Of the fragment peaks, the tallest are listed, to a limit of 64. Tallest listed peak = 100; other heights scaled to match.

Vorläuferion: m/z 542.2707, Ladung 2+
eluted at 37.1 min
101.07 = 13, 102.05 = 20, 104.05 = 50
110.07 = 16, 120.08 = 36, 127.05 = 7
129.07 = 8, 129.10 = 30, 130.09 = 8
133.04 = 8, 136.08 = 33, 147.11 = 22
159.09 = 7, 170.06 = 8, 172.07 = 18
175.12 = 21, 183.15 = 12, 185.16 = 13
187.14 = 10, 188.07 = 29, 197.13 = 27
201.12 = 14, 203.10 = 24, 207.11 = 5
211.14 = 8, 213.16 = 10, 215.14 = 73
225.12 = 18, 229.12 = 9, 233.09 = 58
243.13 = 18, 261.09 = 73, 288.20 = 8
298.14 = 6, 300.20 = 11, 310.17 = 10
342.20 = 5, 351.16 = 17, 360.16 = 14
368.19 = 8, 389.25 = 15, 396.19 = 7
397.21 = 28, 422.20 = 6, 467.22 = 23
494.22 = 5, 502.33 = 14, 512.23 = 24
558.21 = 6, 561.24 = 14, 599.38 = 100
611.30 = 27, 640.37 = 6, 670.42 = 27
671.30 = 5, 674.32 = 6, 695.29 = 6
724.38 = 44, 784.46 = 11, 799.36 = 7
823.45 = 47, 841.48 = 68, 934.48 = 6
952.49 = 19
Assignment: MEVLVDSYK - firm
Chemical formula: C48H78N10O16S | Calculated monoisotopic mass: 1082.5318 Da | Precursor mass error: -4.6 ppm | Bond coverage: 8 of 8
Matched peaks: 147.11 (y1); 310.17 (y2); 397.21 (y3); 512.23 (y4); 611.30 (y5); 724.38 (y6); 823.45 (y7); 952.49 (y8); 261.09 (b2); 360.16 (b3); 129.10 (y1-H2O); 130.09 (y1-NH3); 494.22 (y4-H2O); 934.48 (y8-H2O); 233.09 (a2); 342.20 (internal EVL); 102.05 (imm(E)); 104.05 (imm(M)); 136.08 (imm(Y))
Likely interfering peptide: ELGNAPLTIR [z=2] - 175.12 (y1); 243.13 (b2); 288.20 (y2); 389.25 (y3); 502.33 (y4); 599.38 (y5); 670.42 (y6); 784.46 (y7); 841.48 (y8)

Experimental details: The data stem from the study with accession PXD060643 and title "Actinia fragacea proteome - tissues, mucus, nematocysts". The sample analysed here came from Actinia fragacea. Conditions of this sample: extract: SDT buffer protein extract, trypsin digest. Proteins were digested with trypsin. How were the spectra acquired? On Q Exactive HF, using HCD.